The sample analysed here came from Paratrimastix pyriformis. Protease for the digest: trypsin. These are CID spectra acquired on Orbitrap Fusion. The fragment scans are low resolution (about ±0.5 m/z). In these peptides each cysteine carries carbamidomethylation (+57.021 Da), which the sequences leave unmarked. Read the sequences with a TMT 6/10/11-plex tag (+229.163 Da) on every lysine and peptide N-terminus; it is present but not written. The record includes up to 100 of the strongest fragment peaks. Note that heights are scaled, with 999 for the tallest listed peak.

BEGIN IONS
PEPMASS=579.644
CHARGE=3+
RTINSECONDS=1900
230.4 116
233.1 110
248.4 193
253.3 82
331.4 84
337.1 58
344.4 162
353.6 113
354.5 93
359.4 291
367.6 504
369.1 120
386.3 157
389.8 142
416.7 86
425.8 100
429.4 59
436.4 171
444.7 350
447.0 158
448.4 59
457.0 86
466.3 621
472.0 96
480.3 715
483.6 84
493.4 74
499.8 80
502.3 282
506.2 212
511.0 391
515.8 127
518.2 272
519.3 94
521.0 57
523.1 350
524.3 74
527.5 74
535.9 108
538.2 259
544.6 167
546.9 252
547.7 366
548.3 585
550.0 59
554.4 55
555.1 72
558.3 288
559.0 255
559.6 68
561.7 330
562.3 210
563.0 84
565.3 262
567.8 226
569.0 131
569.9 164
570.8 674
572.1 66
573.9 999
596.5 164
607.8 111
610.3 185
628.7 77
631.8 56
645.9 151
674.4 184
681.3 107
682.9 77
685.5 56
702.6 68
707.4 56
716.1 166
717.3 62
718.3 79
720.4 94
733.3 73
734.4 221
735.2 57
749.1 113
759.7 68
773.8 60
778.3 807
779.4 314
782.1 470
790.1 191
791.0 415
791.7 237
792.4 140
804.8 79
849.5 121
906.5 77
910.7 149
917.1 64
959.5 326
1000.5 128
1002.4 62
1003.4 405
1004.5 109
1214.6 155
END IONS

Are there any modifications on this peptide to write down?
The answer is no.

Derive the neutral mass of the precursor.
1735.910 Da, which is the difference m/z − 1.00728 multiplied by 3.

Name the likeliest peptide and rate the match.
RHPNPGAPYAGTNR
Probability: 99%
Not ruled out: none found

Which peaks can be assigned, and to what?
y5 = 518.2 | y6 = 681.3 | y7 = 778.3 | y7(2+) = 389.8 | y8 = 849.5 | y9 = 906.5 | y10 = 1003.4 | y10(2+) = 502.3 | y12 = 1214.6 | y12(2+) = 607.8 | b1 = 386.3 | b4 = 734.4 | b4(2+) = 367.6 | b6(2+) = 444.7 | b7 = 959.5 | b7(2+) = 480.3 | b9(2+) = 610.3 | b10(2+) = 645.9 | b11(2+) = 674.4 | b13(2+) = 782.1 | y10-H2O(2+) = 493.4 | b2-NH3 = 506.2 | precursor-H2O(3+) = 573.9 | y5+i = 519.3 | b4+i = 735.2 | y7+i = 779.4 | y10+i = 1004.5

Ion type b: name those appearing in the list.
b1, b4, b6, b7, b9, b10, b11 and b13.